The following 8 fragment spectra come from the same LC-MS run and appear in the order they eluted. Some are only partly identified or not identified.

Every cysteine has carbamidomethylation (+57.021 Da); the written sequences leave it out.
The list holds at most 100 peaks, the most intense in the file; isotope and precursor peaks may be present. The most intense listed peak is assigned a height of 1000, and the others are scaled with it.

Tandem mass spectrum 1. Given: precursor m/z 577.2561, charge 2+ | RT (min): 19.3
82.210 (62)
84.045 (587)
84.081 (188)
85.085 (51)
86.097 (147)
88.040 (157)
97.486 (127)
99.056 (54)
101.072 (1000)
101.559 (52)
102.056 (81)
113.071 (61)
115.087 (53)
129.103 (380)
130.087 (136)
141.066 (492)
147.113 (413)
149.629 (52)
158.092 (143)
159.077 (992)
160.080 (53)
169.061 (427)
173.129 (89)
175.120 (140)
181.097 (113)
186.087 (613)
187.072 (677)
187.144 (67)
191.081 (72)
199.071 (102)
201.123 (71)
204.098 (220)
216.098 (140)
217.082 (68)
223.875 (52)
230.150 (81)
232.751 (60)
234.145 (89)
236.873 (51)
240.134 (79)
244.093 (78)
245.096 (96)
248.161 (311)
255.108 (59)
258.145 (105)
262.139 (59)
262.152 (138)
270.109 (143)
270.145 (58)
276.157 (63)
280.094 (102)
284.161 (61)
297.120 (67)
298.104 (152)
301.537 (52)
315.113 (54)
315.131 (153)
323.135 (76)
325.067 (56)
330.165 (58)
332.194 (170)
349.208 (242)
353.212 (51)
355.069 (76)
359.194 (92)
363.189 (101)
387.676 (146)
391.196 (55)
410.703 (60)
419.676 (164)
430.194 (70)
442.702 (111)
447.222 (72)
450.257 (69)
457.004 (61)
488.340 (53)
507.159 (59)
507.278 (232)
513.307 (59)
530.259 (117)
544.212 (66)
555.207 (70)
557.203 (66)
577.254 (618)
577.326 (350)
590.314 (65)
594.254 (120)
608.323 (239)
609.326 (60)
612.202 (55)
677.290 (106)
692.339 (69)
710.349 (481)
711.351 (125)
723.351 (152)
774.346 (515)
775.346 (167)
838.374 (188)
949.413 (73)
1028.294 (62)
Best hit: unidentified

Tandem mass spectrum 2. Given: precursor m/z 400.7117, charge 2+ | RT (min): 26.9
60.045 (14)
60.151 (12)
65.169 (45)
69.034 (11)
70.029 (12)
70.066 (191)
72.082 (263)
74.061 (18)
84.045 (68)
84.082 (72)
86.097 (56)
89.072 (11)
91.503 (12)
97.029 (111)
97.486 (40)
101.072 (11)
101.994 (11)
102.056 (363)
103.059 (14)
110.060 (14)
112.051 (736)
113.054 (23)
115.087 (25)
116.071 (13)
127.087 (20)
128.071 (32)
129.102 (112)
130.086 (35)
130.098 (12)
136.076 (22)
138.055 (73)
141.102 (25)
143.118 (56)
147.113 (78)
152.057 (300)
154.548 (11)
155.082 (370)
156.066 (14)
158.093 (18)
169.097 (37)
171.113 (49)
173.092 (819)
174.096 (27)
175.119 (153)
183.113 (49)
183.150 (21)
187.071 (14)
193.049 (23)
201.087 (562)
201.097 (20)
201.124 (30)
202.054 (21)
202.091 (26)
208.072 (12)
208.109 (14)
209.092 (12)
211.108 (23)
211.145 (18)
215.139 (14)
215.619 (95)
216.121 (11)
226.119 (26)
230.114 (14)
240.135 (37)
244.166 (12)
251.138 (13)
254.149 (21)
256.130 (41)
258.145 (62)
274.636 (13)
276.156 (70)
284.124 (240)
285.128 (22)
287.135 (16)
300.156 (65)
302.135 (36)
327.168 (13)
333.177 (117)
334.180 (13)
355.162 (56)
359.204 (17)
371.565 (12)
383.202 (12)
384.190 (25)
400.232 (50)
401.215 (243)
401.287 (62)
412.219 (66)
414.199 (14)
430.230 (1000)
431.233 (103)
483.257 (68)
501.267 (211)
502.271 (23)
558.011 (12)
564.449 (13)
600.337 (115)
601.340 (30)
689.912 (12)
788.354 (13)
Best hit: AEVAPGEK 95%
Mods: none | Precursor mass error: +1.6 ppm
Fragment assignments: 70.066 = immonium P | 72.082 = immonium V | 84.045 = immonium E-H2O | 84.082 = immonium K-NH3 | 102.056 = immonium E | 103.059 = immonium E M+1 | 127.087 = int. PG-CO | 129.102 = y1-H2O | 130.086 = y1-NH3 | 141.102 = int. AP-CO | 143.118 = int. VA-CO | 147.113 = y1 | 155.082 = int. PG | 169.097 = int. AP | 171.113 = int. VA | 173.092 = a2 | 174.096 = a2 M+1 | 187.071 = int. GE | 201.087 = b2 | 215.619 = y4^2+ | 216.121 = y4^2+ M+1 | 226.119 = int. APG | 251.138 = y5^2+ | 258.145 = y2-H2O | 276.156 = y2 | 284.124 = int. PGE | 285.128 = int. PGE M+1 | 300.156 = b3 | 333.177 = y3 | 334.180 = y3 M+1 | 355.162 = int. APGE | 412.219 = y4-H2O | 430.230 = y4 | 431.233 = y4 M+1 | 483.257 = y5-H2O | 501.267 = y5 | 502.271 = y5 M+1 | 600.337 = y6 | 601.340 = y6 M+1

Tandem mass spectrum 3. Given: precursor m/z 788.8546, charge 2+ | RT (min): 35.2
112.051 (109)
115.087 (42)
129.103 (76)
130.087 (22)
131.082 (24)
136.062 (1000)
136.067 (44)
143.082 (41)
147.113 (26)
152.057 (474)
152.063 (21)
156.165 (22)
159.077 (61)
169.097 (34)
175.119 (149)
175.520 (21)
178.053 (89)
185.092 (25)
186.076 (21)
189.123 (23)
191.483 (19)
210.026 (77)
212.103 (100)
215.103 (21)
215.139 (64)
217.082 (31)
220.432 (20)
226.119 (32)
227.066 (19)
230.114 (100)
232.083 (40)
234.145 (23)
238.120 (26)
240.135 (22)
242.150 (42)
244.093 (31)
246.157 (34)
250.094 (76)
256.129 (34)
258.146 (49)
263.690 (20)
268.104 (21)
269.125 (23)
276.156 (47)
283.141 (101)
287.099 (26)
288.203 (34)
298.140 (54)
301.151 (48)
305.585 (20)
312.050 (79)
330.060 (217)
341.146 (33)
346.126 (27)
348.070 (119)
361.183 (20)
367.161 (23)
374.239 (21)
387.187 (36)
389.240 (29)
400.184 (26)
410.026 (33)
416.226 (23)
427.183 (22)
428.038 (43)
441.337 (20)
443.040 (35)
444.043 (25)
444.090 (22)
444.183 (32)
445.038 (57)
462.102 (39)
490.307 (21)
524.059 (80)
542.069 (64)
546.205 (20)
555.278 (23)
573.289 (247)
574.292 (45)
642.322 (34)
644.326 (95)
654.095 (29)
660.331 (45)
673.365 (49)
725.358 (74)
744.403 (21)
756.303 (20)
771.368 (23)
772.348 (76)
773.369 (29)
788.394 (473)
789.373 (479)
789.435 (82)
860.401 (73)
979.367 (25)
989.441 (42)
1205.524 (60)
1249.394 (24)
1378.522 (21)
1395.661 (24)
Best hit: AASAASEESEAPAEEK 99%
Mods: none | Precursor mass error: +2.9 ppm
Fragment assignments: 115.087 = a2 | 129.103 = y1-H2O | 130.087 = y1-NH3 | 143.082 = b2 | 147.113 = y1 | 212.103 = b3-H2O | 230.114 = b3 | 240.135 = int. APA | 258.146 = y2-H2O | 276.156 = y2 | 283.141 = b4-H2O | 298.140 = int. EAP | 301.151 = b4 | 346.126 = int. SEE | 387.187 = y3-H2O | 427.183 = int. PAEE | 555.278 = y5-H2O | 573.289 = y5 | 574.292 = y5 M+1 | 644.326 = y6 | 773.369 = y7 | 860.401 = y8 | 989.441 = y9 | 1205.524 = y11

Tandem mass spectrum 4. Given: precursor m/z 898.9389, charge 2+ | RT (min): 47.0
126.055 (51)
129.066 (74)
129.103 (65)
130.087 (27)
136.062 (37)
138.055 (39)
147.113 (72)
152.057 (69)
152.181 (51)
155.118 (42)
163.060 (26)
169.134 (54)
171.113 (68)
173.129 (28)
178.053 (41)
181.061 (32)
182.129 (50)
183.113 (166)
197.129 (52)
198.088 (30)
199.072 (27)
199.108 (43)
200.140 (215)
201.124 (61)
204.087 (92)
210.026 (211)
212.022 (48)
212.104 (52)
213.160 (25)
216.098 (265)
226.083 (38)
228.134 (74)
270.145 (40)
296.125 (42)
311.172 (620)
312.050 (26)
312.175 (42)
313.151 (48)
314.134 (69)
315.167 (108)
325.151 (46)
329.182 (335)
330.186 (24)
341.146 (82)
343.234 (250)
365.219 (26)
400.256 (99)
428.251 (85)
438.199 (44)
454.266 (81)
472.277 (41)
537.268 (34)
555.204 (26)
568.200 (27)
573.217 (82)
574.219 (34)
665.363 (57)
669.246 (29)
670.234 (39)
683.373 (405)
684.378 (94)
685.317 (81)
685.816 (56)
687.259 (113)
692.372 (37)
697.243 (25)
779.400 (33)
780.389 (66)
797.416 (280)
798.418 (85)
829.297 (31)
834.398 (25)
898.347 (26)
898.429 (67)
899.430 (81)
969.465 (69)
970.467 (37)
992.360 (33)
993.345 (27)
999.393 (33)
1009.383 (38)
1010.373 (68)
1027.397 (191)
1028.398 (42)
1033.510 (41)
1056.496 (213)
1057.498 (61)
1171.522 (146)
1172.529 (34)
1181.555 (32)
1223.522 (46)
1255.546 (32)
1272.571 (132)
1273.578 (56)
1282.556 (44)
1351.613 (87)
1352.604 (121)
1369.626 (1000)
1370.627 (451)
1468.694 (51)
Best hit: ISQVPTDSGDNPNEPVK 99%
Mods: none | Precursor mass error: +2.5 ppm
Fragment assignments: 129.103 = y1-H2O | 130.087 = y1-NH3 | 147.113 = y1 | 169.134 = int. VP-CO | 171.113 = int. PT-CO | 173.129 = a2 | 183.113 = b2-H2O | 197.129 = int. VP | 198.088 = int. SQ-H2O | 199.108 = int. PT | 200.140 = int. QV-CO | 201.124 = b2 | 212.104 = int. NP | 216.098 = int. SQ | 228.134 = int. QV | 296.125 = int. PTD-H2O | 311.172 = b3-H2O | 312.175 = b3-H2O M+1 | 314.134 = int. PTD | 315.167 = int. SQV | 329.182 = b3 | 330.186 = b3 M+1 | 341.146 = int. PNE | 343.234 = y3 | 400.256 = a4 | 428.251 = b4 | 438.199 = int. PNEP | 454.266 = y4-H2O | 472.277 = y4 | 537.268 = int. PNEPV | 573.217 = int. PTDSGD | 574.219 = int. PTDSGD M+1 | 665.363 = y6-H2O | 683.373 = y6 | 684.378 = y6 M+1 | 685.317 = y13^2+ | 685.816 = y13^2+ M+1 | 779.400 = y7-H2O | 780.389 = y7-NH3 | 797.416 = y7 | 798.418 = y7 M+1 | 969.465 = y9 | 970.467 = y9 M+1 | 1056.496 = y10 | 1057.498 = y10 M+1 | 1171.522 = y11 | 1172.529 = y11 M+1 | 1255.546 = y12-NH3 | 1272.571 = y12 | 1273.578 = y12 M+1 | 1351.613 = y13-H2O | 1352.604 = y13-NH3 | 1369.626 = y13 | 1370.627 = y13 M+1 | 1468.694 = y14

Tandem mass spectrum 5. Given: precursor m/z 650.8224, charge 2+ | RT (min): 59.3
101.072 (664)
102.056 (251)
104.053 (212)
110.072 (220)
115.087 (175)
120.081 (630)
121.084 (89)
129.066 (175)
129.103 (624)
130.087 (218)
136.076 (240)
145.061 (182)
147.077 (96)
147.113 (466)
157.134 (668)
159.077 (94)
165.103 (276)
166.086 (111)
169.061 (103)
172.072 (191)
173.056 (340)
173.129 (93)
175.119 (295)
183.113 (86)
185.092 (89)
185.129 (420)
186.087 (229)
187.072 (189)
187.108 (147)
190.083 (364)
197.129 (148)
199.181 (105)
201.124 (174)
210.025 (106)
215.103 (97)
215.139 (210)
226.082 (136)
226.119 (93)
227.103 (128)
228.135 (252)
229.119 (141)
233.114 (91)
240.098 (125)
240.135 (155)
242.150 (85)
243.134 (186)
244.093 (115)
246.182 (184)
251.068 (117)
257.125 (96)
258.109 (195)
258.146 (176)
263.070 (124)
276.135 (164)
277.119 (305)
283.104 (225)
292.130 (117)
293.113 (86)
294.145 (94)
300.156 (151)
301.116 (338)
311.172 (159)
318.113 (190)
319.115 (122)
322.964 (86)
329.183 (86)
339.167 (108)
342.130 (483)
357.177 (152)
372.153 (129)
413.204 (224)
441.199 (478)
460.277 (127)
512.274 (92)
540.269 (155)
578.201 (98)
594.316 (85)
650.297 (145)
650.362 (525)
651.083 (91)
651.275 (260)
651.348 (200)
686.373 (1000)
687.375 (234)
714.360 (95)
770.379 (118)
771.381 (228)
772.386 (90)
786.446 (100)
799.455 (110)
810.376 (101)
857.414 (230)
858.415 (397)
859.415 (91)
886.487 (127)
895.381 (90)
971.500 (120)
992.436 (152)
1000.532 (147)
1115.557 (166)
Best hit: DGQNSLPEDVVK 99%
Mods: none | Precursor mass error: -0.3 ppm
Fragment assignments: 101.072 = immonium Q | 102.056 = immonium E | 129.103 = y1-H2O | 130.087 = y1-NH3 | 145.061 = a2 | 147.113 = y1 | 173.056 = b2 | 246.182 = y2 | 283.104 = b3-H2O | 301.116 = b3 | 460.277 = y4 | 686.373 = y6 | 687.375 = y6 M+1 | 799.455 = y7 | 886.487 = y8 | 1000.532 = y9

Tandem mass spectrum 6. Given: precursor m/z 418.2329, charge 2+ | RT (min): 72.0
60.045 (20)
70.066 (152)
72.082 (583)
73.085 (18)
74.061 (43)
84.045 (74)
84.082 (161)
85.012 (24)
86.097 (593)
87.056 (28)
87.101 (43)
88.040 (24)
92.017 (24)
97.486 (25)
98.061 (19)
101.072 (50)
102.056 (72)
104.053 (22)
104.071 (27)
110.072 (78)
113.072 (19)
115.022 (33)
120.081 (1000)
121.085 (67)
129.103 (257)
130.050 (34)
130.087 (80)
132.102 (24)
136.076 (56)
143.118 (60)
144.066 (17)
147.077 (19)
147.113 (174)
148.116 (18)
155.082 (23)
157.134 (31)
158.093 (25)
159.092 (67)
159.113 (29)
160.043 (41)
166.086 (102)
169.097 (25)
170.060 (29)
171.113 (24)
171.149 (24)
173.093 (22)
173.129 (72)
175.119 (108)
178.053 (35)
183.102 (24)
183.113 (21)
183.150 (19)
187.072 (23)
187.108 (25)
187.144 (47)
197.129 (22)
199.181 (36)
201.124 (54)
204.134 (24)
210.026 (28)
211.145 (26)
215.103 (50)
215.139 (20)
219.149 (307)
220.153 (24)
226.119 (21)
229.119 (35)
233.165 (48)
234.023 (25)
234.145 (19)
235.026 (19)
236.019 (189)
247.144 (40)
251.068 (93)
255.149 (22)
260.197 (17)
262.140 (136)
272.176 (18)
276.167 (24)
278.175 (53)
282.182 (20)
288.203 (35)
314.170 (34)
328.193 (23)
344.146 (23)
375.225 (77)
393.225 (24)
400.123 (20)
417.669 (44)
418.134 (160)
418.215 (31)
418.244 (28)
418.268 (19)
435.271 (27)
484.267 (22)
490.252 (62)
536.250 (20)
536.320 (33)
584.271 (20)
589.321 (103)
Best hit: FVVDIDK 35%; FVVDLDK 35%
The I/L forms fit the peaks equally well.
Fragment assignments for the leading candidate: 72.082 = immonium V | 73.085 = immonium V M+1 | 84.082 = immonium K-NH3 | 86.097 = immonium L/I | 87.101 = immonium L/I M+1 | 88.040 = immonium D | 120.081 = immonium F | 121.085 = immonium F M+1 | 129.103 = y1-H2O | 130.087 = y1-NH3 | 147.113 = y1 | 148.116 = y1 M+1 | 187.108 = int. VD-CO | 201.124 = int. DI-CO | 215.103 = int. VD | 219.149 = a2 | 220.153 = a2 M+1 | 229.119 = int. DI | 247.144 = b2 | 262.140 = y2 | 314.170 = int. VVD | 344.146 = int. DID | 375.225 = y3 | 490.252 = y4 | 589.321 = y5

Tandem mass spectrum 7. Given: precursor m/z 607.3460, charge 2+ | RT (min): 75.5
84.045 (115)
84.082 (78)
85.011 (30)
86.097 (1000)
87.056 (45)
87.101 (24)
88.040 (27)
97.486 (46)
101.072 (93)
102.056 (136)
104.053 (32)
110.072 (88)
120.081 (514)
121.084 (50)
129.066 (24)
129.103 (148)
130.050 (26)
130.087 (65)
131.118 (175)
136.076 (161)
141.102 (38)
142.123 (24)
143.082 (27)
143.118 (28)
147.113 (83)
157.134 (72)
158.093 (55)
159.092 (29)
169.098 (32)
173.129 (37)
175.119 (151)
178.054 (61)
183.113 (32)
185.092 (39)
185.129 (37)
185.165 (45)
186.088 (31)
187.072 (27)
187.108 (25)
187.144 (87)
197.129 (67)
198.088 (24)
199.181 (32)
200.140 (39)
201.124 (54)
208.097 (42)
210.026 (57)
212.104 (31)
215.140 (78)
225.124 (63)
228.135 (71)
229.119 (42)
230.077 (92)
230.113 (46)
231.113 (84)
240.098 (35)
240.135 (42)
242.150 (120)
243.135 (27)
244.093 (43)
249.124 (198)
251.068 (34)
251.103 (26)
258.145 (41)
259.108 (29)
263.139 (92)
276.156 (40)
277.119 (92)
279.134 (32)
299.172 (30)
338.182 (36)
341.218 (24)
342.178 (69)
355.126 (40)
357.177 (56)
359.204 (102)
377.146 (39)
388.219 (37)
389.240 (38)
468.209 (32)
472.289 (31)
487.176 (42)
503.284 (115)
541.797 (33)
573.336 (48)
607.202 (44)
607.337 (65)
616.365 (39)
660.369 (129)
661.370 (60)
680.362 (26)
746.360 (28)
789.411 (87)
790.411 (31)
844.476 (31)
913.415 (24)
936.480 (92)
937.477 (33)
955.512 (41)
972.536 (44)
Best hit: LQQDLINLEK 99%
Mods: none | Precursor mass error: +5.0 ppm
Fragment assignments: 84.045 = immonium E-H2O | 84.082 = immonium K-NH3 | 86.097 = immonium L/I | 87.056 = immonium N | 87.101 = immonium L/I M+1 | 88.040 = immonium D | 101.072 = immonium Q | 102.056 = immonium E | 129.103 = y1-H2O | 130.087 = y1-NH3 | 147.113 = y1 | 225.124 = b2-NH3 | 242.150 = b2 | 258.145 = y2-H2O | 276.156 = y2 | 341.218 = int. LIN | 357.177 = int. QDL | 389.240 = y3 | 468.209 = b4-NH3 | 503.284 = y4 | 541.797 = y9-H2O^2+ | 616.365 = y5 | 844.476 = y7 | 955.512 = y8-NH3 | 972.536 = y8

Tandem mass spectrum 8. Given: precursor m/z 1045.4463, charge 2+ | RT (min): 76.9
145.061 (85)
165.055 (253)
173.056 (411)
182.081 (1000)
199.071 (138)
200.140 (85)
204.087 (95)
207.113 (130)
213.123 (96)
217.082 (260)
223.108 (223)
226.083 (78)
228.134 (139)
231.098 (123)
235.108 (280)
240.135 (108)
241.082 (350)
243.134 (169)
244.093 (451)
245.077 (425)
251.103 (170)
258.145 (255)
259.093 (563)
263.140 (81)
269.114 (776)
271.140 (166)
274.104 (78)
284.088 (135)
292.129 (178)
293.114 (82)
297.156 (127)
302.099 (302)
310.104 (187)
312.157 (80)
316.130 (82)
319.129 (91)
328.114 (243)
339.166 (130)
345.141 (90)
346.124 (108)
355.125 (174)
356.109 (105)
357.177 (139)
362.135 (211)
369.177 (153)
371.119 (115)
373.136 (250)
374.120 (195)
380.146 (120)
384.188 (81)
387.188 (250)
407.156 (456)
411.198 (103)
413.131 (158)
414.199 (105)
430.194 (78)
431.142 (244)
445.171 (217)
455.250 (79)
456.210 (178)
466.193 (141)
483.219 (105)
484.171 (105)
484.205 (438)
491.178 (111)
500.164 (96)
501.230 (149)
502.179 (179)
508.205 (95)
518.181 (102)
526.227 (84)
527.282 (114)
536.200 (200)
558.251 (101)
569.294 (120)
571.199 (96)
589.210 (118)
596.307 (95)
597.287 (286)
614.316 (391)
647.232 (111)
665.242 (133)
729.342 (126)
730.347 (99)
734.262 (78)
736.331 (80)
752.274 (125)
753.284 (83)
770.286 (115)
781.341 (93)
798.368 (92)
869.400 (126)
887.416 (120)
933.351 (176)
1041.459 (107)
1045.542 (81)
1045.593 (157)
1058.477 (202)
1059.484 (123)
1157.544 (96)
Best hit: unknown

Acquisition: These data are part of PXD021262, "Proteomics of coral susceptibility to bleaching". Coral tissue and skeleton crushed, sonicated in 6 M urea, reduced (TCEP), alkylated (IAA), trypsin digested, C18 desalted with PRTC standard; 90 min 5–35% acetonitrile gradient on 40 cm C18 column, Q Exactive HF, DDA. Experimental condition: organism: Montipora capitata; material: coral tissue and skeletal matrix. Protease used: trypsin. Fragmentation = HCD.